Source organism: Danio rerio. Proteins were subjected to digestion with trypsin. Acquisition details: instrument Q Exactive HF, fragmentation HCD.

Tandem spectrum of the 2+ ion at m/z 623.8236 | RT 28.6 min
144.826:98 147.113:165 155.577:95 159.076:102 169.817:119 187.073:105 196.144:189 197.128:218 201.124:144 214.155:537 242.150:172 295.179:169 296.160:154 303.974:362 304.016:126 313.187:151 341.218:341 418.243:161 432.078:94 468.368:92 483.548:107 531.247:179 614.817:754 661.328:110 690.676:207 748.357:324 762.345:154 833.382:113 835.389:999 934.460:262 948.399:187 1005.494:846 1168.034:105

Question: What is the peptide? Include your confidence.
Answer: QIAVSSQDSVGR
P(correct): 99%
Next best: none found

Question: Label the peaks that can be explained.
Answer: y4 at 418.243, y6 at 661.328, y7 at 748.357, y8 at 835.389, y9 at 934.460, y10 at 1005.494, b2 at 242.150, b3 at 313.187, b3-H2O at 295.179, b3-NH3 at 296.160, a2 at 214.155, prec-H2O^2 at 614.817